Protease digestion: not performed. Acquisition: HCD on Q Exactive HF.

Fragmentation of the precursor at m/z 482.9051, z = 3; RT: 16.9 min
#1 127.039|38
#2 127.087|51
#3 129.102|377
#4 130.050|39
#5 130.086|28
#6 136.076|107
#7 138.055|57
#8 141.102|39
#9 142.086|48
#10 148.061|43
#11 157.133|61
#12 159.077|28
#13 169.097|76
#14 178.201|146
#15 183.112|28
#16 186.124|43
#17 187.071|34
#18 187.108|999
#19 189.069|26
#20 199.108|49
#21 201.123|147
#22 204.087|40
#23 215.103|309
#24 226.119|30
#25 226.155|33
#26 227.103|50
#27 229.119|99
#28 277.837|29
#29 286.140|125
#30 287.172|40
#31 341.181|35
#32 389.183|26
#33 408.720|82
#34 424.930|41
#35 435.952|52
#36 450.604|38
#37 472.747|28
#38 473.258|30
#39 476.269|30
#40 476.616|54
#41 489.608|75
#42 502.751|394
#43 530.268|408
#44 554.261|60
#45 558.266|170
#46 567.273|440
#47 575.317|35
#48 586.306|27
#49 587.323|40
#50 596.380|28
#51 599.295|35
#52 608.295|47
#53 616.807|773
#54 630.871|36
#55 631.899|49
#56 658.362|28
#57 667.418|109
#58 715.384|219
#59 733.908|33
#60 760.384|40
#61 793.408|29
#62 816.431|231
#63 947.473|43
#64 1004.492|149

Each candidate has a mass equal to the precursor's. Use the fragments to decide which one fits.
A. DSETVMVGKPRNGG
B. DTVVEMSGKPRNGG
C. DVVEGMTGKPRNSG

The answer is DVVEGMTGKPRNSG, option C.

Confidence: 0.99
Assignments:
a2	187.108
y12^2+	616.807
y11^2+	567.273
y5	530.268
y10^2+	502.751
b2	215.103
y8	816.431
y7	715.384
y11-H2O^2+	558.266
y10	1004.492
internal VE-CO	201.123
internal VEG	286.140
internal VE	229.119
y8^2+	408.720
y12-NH3^2+	608.295
internal GK	186.124
y9	947.473
internal TGK	287.172
internal EG	187.071
internal KP	226.155
y6	658.362
internal TG	159.077
internal GM	189.069